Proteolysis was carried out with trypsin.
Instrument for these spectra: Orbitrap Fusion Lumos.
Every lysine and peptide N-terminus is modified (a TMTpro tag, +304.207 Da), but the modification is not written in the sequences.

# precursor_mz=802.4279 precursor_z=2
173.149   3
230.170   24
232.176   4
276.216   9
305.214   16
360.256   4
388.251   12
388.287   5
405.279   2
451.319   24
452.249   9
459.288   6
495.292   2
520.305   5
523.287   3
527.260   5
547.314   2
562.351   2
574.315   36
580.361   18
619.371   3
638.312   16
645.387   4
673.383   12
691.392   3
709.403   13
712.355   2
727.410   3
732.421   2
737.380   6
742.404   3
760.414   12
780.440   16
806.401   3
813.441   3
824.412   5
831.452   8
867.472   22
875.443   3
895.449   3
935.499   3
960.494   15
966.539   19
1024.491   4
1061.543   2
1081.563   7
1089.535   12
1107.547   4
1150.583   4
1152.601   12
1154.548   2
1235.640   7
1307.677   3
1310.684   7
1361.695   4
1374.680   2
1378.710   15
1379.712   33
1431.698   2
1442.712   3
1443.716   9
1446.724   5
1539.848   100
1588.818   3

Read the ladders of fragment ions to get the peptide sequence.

The precursor appears at m/z 802.4279 with charge 2+; its neutral mass is 1602.841 Da.

y series, read from the C-terminus, beginning at water plus a proton (19.018):
y1 451.319: +432.301 = K(+304.21)
y2 580.361: +129.042 = E
y3 709.403: +129.042 = E
y4 780.440: +71.037 = A
y5 867.472: +87.032 = S
y6 966.539: +99.067 = V
y7 1081.563: +115.024 = D
y8 1152.601: +71.038 = A
Delta mass, final y ion to intact peptide (MH+): 451.25 = M(+15.99) with the terminal +304.21

b ions read from the N-terminal end; the starting point is a proton (1.007):
b1 452.249: +451.242 = M(+15.99) with the terminal +304.21
b2 523.287: +71.038 = A
b3 638.312: +115.025 = D
b4 737.380: +99.068 = V
b5 824.412: +87.032 = S
b6 895.449: +71.037 = A
b7 1024.491: +129.042 = E
From: last b ion; to: whole peptide (MH+ - H2O); difference: 561.35 = perhaps E + K(+304.21) (order unknown)

Match = M[Oxidation]ADVSAEEK, mass (calc.) = 1602.842 Da.

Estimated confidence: 99%
What each peak is: 305.214 [whole tag]; 451.319 [y1]; 452.249 [b1]; 459.288 [b2-CH4SO]; 495.292 [a2]; 523.287 [b2]; 562.351 [y2-H2O]; 574.315 [b3-CH4SO]; 580.361 [y2]; 638.312 [b3]; 673.383 [b4-CH4SO]; 691.392 [y3-H2O]; 709.403 [y3]; 737.380 [b4]; 760.414 [b5-CH4SO]; 780.440 [y4]; 806.401 [b5-H2O]; 824.412 [b5]; 831.452 [b6-CH4SO]; 867.472 [y5]; 895.449 [b6]; 960.494 [b7-CH4SO]; 966.539 [y6]; 1024.491 [b7]; 1081.563 [y7]; 1089.535 [b8-CH4SO]; 1152.601 [y8]